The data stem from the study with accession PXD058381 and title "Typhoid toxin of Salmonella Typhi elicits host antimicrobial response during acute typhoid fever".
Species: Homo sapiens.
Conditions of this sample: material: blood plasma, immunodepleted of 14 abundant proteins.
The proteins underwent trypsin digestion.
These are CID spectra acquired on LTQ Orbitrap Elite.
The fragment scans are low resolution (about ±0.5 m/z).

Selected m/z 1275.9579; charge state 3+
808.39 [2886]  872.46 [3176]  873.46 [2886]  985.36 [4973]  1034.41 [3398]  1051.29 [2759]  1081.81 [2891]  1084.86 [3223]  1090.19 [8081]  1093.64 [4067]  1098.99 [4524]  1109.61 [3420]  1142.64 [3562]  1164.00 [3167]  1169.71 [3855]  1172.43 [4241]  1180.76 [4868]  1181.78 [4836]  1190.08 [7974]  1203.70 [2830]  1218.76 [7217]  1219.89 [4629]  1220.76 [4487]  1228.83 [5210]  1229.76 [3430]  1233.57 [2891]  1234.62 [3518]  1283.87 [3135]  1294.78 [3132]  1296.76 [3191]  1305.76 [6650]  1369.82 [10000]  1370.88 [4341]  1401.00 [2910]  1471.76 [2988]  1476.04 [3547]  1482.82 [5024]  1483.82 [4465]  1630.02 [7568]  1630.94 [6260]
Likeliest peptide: FATTFYQHLADSKNDNDNIFLSPLSISTAFAM[Oxidation]TK picked at isotope +1 (0.55)
Observed mass: 3824.852 Da (M+1 peak)
Labelled peaks:
808.39 [2886] [unassigned]  872.46 [3176] [y8]  873.46 [2886] [unassigned]  985.36 [4973] [unassigned]  1034.41 [3398] [unassigned]  1051.29 [2759] [unassigned]  1081.81 [2891] [unassigned]  1084.86 [3223] [unassigned]  1090.19 [8081] [unassigned]  1093.64 [4067] [unassigned]  1098.99 [4524] [b19++]  1109.61 [3420] [b9]  1142.64 [3562] [unassigned]  1164.00 [3167] [unassigned]  1169.71 [3855] [y31+++]  1172.43 [4241] [b20++]  1180.76 [4868] [b10]  1181.78 [4836] [unassigned]  1190.08 [7974] [unassigned]  1203.70 [2830] [unassigned]  1218.76 [7217] [unassigned]  1219.89 [4629] [unassigned]  1220.76 [4487] [unassigned]  1228.83 [5210] [b21++]  1229.76 [3430] [unassigned]  1233.57 [2891] [unassigned]  1234.62 [3518] [unassigned]  1283.87 [3135] [unassigned]  1294.78 [3132] [unassigned]  1296.76 [3191] [unassigned]  1305.76 [6650] [unassigned]  1369.82 [10000] [y13]  1370.88 [4341] [y13 isotope]  1401.00 [2910] [unassigned]  1471.76 [2988] [unassigned]  1476.04 [3547] [unassigned]  1482.82 [5024] [y14]  1483.82 [4465] [unassigned]  1630.02 [7568] [y15]  1630.94 [6260] [y15 isotope]